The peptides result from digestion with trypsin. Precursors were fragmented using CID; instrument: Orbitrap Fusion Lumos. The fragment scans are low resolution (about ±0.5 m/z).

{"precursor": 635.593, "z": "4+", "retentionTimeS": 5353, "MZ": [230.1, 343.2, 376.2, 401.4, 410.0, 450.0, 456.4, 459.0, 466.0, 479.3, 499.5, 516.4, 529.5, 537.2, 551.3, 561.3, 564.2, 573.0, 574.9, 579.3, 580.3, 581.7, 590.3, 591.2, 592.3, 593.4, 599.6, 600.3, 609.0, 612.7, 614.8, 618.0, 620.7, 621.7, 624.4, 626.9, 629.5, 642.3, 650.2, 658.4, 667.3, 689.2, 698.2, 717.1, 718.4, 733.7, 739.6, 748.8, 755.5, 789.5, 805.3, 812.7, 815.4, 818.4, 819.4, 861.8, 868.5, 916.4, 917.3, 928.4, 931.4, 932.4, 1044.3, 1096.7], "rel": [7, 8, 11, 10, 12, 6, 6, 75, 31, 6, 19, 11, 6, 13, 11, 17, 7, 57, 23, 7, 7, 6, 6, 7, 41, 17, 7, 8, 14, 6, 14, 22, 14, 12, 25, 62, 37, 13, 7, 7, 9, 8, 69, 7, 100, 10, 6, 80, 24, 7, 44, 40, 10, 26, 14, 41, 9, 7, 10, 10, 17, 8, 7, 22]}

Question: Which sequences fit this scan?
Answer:
  [TMT6plex]-TFNPELITHILDGSPENTRR | very high

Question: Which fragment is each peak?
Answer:
mz,ion
916.4,y8
459.0,y8(2+)
516.4,y9(2+)
573.0,y10(2+)
629.5,y11(2+)
748.8,y13(2+)
499.5,y13(3+)
805.3,y14(2+)
537.2,y14(3+)
861.8,y15(2+)
574.9,y15(3+)
650.2,y17(3+)
592.3,b3
818.4,b5
931.4,b6
1044.3,b7
812.7,b12(2+)
658.4,y5-NH3
698.2,y12(2+) or b10(2+)
593.4,b3 M+1
819.4,b5 M+1
932.4,b6 M+1

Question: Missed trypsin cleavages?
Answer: After R19; 1 in total.

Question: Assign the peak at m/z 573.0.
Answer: Assignment for m/z 573.0: y10(2+), i.e. the last 10 residues (LDGSPENTRR), charge 2+.